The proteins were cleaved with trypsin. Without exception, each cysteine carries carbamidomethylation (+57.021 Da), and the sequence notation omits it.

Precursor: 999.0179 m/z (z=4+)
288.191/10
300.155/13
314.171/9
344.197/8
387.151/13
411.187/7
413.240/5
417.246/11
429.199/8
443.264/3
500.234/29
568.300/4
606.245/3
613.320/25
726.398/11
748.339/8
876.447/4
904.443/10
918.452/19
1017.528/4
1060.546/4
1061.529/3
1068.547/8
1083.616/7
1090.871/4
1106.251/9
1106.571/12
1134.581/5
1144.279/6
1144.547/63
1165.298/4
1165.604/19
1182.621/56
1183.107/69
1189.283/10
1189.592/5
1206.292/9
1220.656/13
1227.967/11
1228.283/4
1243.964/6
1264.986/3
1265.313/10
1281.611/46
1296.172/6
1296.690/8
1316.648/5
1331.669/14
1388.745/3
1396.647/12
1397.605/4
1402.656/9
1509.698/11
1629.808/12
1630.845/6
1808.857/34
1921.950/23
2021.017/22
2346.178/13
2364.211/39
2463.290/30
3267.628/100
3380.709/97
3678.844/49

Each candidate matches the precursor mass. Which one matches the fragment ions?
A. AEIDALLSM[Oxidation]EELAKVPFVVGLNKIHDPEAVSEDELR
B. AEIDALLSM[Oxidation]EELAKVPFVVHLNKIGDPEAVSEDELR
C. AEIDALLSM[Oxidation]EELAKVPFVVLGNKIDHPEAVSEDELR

C.

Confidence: firm, 99%
Peak labels: [(300.16, "internal IDA"), (314.17, "b3"), (344.20, "internal VPF"), (411.19, "b4-H2O"), (413.24, "internal IDAL"), (417.25, "y3"), (429.20, "b4"), (443.26, "internal VPFV"), (500.23, "b5"), (613.32, "b6"), (726.40, "b7"), (748.34, "y6"), (876.45, "y15++"), (918.45, "y8"), (1060.55, "y19++"), (1144.55, "y10"), (1165.30, "y31+++"), (1182.62, "y21++"), (1264.99, "y34+++"), (1265.31, "y34+++ isotope"), (1281.61, "y11"), (1296.17, "y23++"), (1396.65, "y12"), (1402.66, "b13"), (1509.70, "y13"), (1629.81, "b15"), (1808.86, "y16"), (1921.95, "y17"), (2021.02, "y18"), (2346.18, "y21-H2O"), (2364.21, "y21"), (2463.29, "y22"), (3267.63, "y29"), (3380.71, "y30")]